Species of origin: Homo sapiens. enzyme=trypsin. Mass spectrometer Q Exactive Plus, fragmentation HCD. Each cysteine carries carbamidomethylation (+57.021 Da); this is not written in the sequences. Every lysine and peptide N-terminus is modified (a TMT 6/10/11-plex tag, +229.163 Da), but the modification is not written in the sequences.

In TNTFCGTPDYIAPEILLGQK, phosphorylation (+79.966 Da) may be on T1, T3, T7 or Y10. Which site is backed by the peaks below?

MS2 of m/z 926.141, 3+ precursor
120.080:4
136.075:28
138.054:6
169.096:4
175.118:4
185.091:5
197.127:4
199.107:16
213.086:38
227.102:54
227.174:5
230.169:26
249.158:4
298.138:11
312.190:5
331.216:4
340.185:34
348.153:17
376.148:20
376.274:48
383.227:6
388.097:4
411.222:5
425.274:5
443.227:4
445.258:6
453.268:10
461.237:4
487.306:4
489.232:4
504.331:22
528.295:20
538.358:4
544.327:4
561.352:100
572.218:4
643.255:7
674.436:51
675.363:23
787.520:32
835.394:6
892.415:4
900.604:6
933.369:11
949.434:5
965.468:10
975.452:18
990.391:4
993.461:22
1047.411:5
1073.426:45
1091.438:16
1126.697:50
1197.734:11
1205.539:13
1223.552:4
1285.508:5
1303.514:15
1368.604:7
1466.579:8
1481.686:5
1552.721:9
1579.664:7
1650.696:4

Supporting ion data: b1 at 331.216 and b2 at 445.258. Fit: T3, not T1. Putting the modification on T3 matches b5 at 933.369 and b6 at 990.391; putting it on T7 does not. b5 at 933.369, b7 at 1091.438 and b9 at 1303.514 can be explained by T3 but not by Y10. The modification is placed on T3, which gives TNT(+79.97)FCGTPDYIAPEILLGQK.

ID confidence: 99%
Peak assignments: 120.08 imm(F); 136.08 imm(Y); 169.10 internal AP; 185.09 internal PD-CO; 199.11 internal TP; 213.09 internal PD; 227.10 internal PE; 227.17 internal IL; 230.17 intact tag; 298.14 internal APE; 331.22 b1; 340.19 internal PEI; 376.15 internal PDY; 376.27 y1; 411.22 internal IAPE; 445.26 b2; 453.27 internal PEIL; 487.31 y2-NH3; 489.23 internal PDYI; 504.33 y2; 528.30 b3-H3PO4; 544.33 y3-NH3; 561.35 y3; 674.44 y4; 675.36 b4-H3PO4; 787.52 y5; 835.39 b5-H3PO4; 892.42 b6-H3PO4; 900.60 y6; 933.37 b5; 990.39 b6; 993.46 b7-H3PO4; 1073.43 b7-H2O; 1091.44 b7; 1126.70 y8; 1197.73 y9; 1205.54 b9-H3PO4; 1285.51 b9-H2O; 1303.51 b9; 1368.60 b10-H3PO4; 1466.58 b10; 1481.69 b11-H3PO4; 1552.72 b12-H3PO4; 1579.66 b11; 1650.70 b12